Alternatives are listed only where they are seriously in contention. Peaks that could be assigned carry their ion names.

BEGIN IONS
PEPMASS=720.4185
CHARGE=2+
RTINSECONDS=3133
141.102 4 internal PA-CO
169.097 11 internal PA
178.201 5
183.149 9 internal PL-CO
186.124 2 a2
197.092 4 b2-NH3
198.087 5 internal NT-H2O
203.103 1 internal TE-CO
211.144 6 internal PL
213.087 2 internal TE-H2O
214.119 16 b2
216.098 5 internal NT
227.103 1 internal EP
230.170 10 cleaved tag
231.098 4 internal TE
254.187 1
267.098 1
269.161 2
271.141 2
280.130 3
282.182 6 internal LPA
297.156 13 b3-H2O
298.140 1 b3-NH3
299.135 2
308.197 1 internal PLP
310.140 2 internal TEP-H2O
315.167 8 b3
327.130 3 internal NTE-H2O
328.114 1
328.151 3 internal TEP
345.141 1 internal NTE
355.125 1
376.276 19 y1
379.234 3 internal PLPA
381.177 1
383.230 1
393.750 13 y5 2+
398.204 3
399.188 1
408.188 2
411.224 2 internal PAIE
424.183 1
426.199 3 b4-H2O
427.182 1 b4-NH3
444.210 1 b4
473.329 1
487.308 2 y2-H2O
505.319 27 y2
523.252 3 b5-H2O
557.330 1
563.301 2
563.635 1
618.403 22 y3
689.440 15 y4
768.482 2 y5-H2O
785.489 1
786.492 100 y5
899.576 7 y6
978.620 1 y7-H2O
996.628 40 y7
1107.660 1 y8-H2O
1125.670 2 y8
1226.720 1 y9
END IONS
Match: VNTEPLPAIEK(+229.16), confident
Calculated mass: 1438.8234 Da | Error: -0.7 ppm | Share of listed intensity explained: 92% | Bond coverage: 9 of 10 | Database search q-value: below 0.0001 | Order not fixed by the main ion series: V1-N2

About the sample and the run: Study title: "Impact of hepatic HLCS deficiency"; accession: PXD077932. The sample was sourced from Mus musculus. Conditions of this sample: run type: fraction series; material: liver; genotype: Hlcs floxed; time: 24 h fasted; tmt mix: eGFP-injected control and iCre-injected Hlcs liver knockout; fraction: 21. Cleavage enzyme: trypsin. Acquired on Orbitrap Fusion Lumos with HCD.